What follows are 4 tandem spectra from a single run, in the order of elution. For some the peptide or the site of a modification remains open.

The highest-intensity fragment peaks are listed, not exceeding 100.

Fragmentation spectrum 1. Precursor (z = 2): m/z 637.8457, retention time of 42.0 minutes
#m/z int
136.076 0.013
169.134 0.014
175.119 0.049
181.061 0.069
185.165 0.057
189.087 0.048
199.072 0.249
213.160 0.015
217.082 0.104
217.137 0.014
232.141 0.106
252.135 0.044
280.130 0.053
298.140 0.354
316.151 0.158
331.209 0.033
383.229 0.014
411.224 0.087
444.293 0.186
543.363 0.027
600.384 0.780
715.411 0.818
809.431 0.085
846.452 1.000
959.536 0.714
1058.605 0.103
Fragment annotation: 175.119: y1, 189.087: a2, 199.072: b2-H2O, 217.082: b2, 232.141: y2, 298.140: b3-H2O, 316.151: b3, 444.293: y4
Call: ESVADTARVLGR at M+1
Certainty: firm, 99%

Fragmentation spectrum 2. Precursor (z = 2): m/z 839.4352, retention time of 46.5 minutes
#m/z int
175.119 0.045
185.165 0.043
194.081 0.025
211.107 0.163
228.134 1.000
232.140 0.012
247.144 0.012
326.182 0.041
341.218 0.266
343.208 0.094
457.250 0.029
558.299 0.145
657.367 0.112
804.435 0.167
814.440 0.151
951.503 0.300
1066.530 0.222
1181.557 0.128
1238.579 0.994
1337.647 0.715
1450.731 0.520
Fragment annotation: 175.119: y1, 211.107: b2-NH3, 228.134: b2, 232.140: y2, 341.218: b3, 1238.579: y10, 1337.647: y11, 1450.731: y12
Call: NLLVTM[+31.9898]LIDQLC[+57.0215]GR
Certainty: tentative, 40%

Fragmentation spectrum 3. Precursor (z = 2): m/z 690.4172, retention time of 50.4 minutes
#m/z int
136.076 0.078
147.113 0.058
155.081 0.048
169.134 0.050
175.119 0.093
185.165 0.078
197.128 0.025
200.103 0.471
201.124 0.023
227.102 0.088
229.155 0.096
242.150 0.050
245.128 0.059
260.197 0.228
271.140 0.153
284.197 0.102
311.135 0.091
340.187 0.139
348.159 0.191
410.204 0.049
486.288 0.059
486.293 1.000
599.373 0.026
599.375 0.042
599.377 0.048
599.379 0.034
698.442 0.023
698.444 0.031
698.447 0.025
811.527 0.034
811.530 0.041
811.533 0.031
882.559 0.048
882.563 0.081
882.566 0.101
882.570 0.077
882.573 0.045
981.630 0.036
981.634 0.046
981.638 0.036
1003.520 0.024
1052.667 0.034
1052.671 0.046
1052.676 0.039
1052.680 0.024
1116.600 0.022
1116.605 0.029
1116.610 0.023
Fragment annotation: 147.113: y1, 200.103: b3, 227.102: internal-PE, 242.150: internal-AVA, 260.197: y2, 271.140: internal-AAQ, 284.197: internal-VAL, 311.135: b4-NH3, 340.187: internal-LPE, 486.293: y4, 599.377: y5, 698.444: y6, 811.530: y7, 882.566: y8, 981.634: y9, 1052.671: y10
Call: GAAQAVALVLPELK
Certainty: firm, 99%

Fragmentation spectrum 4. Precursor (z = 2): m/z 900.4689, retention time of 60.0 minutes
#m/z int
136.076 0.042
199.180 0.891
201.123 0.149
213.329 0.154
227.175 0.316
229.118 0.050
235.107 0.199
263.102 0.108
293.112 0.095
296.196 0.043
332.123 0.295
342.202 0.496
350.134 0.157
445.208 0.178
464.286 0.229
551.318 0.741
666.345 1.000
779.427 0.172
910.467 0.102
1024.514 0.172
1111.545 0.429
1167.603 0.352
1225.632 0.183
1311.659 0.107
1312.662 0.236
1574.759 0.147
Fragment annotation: 199.180: a2, 201.123: internal-SL, 227.175: b2, 229.118: internal-ID, 235.107: internal-FS, 263.102: internal-DF, 332.123: internal-DFS-H2O, 342.202: b3, 350.134: internal-DFS, 464.286: y4, 551.318: y5, 666.345: y6, 779.427: y7, 910.467: y8, 1024.514: y9, 1111.545: y10, 1311.659: y12
Call: LIDFSLSNMIN[+0.9840]SGFLK
Certainty: firm, 99%

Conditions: The protease here was trypsin. Mass spectrometer used: Q Exactive HF.